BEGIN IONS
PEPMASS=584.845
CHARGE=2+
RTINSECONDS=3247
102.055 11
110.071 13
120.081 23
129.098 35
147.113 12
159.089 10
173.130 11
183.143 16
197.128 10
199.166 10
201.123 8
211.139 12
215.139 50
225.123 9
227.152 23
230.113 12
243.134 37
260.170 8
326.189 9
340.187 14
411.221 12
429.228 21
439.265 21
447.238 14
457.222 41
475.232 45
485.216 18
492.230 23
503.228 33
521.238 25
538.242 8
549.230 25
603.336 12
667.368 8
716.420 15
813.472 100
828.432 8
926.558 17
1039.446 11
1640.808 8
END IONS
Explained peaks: y1+ +K = 147.11 | y5+ = 603.34 | y6+ +L = 716.42 | y7+ +P = 813.47 | y8+ +L = 926.56 | b2+ +EI = 243.13 | b2-H2O+ = 225.12 | a1+ = 102.06 | a2+ = 215.14 | internal PLE = 340.19 | internal PLEVID = 667.37
Interpretation: EILPLEVIDK
Assignment confidence: very strong
PTMs: none | Formula: C54H93N11O17 | Matched intensity: 36% | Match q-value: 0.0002 | Termini: one end was not made by the enzyme | Residues whose order the peaks leave open: E1-I2, E6-D9

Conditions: Protein cleavage by trypsin.